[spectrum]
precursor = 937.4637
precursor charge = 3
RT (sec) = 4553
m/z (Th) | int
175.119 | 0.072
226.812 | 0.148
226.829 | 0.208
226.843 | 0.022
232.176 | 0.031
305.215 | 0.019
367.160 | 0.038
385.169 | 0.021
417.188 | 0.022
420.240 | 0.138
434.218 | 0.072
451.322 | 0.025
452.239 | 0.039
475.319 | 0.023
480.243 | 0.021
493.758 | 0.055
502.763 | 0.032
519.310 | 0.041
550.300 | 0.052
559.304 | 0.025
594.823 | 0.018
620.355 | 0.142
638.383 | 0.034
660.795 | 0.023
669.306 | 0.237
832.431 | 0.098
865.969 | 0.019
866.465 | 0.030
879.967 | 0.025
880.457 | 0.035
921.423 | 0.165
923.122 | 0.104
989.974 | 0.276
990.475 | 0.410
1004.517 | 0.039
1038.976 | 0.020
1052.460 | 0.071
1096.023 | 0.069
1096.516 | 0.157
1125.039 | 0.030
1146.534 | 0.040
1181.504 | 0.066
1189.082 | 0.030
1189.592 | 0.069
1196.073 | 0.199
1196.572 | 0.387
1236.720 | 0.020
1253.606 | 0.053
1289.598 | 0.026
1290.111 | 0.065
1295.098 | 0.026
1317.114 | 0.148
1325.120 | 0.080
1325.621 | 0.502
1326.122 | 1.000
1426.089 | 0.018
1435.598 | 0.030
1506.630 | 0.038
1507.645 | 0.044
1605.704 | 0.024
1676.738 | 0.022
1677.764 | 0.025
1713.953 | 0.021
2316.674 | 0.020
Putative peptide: (tmtpro)-DVTPDATLAVADREMPGFGEQMR
Estimated confidence: 99%
Close rivals: none
Modifications: a TMTpro tag on the N-terminus
Precursor mass error: -0.2 ppm
Precursor neutral mass: 2809.369 Da
Residues whose order the peaks leave open: P4-D5, A6-T7, L8-D12, P16-E20, Q21-M22
Assignments:
- 175.119: y1+
- 305.215: intact tag
- 385.169: int TPDA
- 417.188: y3-NH3+
- 420.240: b1+
- 434.218: y3+
- 519.310: b2+
- 620.355: b3+
- 660.795: y11-NH3++
- 669.306: y11++
- 832.431: b5+
- 879.967: b14++
- 921.423: y8+
- 989.974: y18++
- 990.475: y18++ isotope
- 1004.517: b7+
- 1038.976: y19-NH3++
- 1052.460: y9+
- 1096.023: y20++
- 1096.516: y20++ isotope
- 1146.534: y21++
- 1181.504: y10+
- 1189.082: b20++
- 1189.592: b20++ isotope
- 1196.073: y22++
- 1196.572: y22++ isotope
- 1435.598: y12-NH3+
- 1506.630: y13-NH3+
- 1507.645: y13-NH3+ isotope
- 1605.704: y14-NH3+
- 1676.738: y15-NH3+

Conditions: Enzymatic digestion was performed using trypsin. Mass spectrometer used: Orbitrap Fusion Lumos.